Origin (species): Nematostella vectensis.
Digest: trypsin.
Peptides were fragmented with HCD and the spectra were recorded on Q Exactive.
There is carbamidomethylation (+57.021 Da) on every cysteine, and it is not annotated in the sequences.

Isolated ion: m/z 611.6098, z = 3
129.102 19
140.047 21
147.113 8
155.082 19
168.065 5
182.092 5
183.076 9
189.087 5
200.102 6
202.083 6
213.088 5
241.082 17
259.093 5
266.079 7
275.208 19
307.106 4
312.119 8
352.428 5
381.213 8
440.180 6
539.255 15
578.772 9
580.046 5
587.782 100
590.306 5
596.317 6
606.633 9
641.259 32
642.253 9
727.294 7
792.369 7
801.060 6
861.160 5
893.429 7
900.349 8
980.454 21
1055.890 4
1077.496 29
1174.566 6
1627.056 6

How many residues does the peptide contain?
Length: 17 residues.

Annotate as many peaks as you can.
ion	m/z
y1	147.113
y2	275.208
y7	792.369
y8	893.429
y9	980.454
y10	1077.496
y10++	539.255
y11	1174.566
y11++	587.782
b2	200.102
y1-H2O	129.102
y11-H2O++	578.772
b2-H2O	182.092
b2-NH3	183.076
b3-NH3	312.119
b4-H2O	440.180
b6-H2O	641.259
ST internal	189.087
SN internal	202.083
EE-H2O internal	241.082
EE internal	259.093

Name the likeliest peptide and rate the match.
- QAEESNPPSTSADEDKK (0.99)

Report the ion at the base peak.
The peak at m/z 587.782 belongs to y11++, i.e. the last 11 residues (PPSTSADEDKK), charge 2+.

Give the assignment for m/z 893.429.
m/z 893.429 is y8: the last 8 residues (TSADEDKK), charge 1+.

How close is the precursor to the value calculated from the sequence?
From the calculated m/z, 611.6097, an error of +0.2 ppm follows.